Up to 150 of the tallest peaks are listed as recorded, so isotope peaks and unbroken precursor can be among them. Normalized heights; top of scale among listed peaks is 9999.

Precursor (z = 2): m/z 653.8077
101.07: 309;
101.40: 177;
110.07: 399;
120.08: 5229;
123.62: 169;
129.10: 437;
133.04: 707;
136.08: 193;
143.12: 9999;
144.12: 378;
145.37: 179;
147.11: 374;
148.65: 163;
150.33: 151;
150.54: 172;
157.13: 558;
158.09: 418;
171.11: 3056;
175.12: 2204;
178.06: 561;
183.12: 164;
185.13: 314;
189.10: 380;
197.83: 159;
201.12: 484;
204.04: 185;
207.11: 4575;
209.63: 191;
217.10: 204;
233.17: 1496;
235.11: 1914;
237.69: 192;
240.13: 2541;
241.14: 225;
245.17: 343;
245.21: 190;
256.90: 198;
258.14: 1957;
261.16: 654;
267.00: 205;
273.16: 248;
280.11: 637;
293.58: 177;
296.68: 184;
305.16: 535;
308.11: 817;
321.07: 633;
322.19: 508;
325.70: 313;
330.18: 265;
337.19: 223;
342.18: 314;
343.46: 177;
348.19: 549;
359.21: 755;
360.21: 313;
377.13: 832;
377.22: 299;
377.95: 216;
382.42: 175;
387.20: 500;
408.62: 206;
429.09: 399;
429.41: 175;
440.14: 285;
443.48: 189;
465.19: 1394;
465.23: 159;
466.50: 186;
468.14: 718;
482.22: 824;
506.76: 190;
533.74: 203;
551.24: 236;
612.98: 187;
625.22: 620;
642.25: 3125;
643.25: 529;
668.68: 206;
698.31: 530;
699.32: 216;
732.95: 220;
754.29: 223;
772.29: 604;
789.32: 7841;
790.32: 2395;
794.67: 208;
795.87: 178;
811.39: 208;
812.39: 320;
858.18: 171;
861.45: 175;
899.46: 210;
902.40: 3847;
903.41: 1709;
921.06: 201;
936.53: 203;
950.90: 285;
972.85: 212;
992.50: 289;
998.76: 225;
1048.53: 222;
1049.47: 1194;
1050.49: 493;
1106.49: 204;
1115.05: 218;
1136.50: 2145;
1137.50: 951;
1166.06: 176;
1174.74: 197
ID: GISFIFC[+57.0215]C[+57.0215]FR, 99%
Molecular formula: C60H87N15O14S2
Backbone bonds with an ion: 8 of 9
Protein: Disheveled-associated activator of morphogenesis 1 (DAAM1, Q9Y4D1)
Species: Homo sapiens
Interpreted peaks: imm(F) at 120.08; imm(C(cam)) at 133.04; a_2+ at 143.12; a_2+ isotope at 144.12; y_1-NH3+ at 158.09; b_2+ at 171.11; y_1+ at 175.12; int. IS at 201.12; int. SF-CO at 207.11; int. SF-H2O at 217.10; int. FI-CO at 233.17; int. SF at 235.11; b_3-H2O+ at 240.13; b_3-H2O+ isotope at 241.14; b_3+ at 258.14; int. FI at 261.16; int. FC[+57.0215]-CO at 280.11; y_2-NH3+ at 305.16; int. FC[+57.0215] at 308.11; int. C[+57.0215]C[+57.0215] at 321.07; y_2+ at 322.19; int. ISF-H2O at 330.18; int. ISF at 348.19; b_4-H2O+ at 387.20; y_3-NH3+ at 465.19; int. FC[+57.0215]C[+57.0215] at 468.14; y_3+ at 482.22; y_4-NH3+ at 625.22; y_4+ at 642.25; y_4+ isotope at 643.25; y_5-NH3+ at 772.29; y_5+ at 789.32; y_5+ isotope at 790.32; y_6+ at 902.40; y_6+ isotope at 903.41; y_7+ at 1049.47; y_8+ at 1136.50; y_8+ isotope at 1137.50

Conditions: The specimen is from Homo sapiens. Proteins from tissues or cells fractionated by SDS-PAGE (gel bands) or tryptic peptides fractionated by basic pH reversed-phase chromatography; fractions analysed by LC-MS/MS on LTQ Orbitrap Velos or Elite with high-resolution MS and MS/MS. Recorded for this sample: clinical group: histologically normal; time: adult; material: platelets; extract: SDS-PAGE gel protein fractionation; method: gel fractionation, LTQ Orbitrap Velos; fraction: 34. Cleaved with trypsin. Fragmentation | HCD.